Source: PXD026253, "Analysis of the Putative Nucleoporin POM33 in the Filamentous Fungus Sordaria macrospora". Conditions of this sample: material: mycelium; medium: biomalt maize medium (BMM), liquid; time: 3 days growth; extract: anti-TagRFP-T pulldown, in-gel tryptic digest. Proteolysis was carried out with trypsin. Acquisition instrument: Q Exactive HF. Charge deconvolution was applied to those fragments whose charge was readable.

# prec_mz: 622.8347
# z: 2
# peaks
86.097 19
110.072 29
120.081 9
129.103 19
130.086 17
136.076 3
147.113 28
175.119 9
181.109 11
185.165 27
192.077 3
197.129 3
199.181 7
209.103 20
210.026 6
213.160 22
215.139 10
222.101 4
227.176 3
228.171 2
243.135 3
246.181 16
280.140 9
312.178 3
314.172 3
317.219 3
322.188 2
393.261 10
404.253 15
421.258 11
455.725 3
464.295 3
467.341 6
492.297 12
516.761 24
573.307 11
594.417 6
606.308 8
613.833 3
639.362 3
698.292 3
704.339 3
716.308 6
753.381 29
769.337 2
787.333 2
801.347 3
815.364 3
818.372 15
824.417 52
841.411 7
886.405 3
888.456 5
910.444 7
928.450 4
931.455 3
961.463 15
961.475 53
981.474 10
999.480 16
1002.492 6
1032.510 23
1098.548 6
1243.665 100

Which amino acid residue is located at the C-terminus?
Lysine, written K.

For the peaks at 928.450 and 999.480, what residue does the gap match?
The gap amounts to 71.030; the matching residue is alanine (A) at residue mass 71.037.

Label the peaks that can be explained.
86.097	L/I immonium
110.072	H immonium
120.081	F immonium
129.103	y1-H2O
130.086	y1-NH3
147.113	y1
181.109	internal AH-CO
185.165	a2
209.103	internal AH
213.160	b2
228.171	y2-H2O
246.181	y2
280.140	internal AHA
317.219	y3
322.188	internal LAH
393.261	a4
404.253	y4
421.258	b4
455.725	b9-H2O^2
464.295	a5
492.297	b5
516.761	y10^2
573.307	y11^2
606.308	y6
613.833	parent-H2O^2
639.362	b6
753.381	y7
824.417	y8
841.411	b8
910.444	b9-H2O
928.450	b9
961.475	y9
981.474	b10-H2O
999.480	b10
1032.510	y10
1098.548	b11

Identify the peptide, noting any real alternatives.
1. VLAHAFSDSAVK 0.99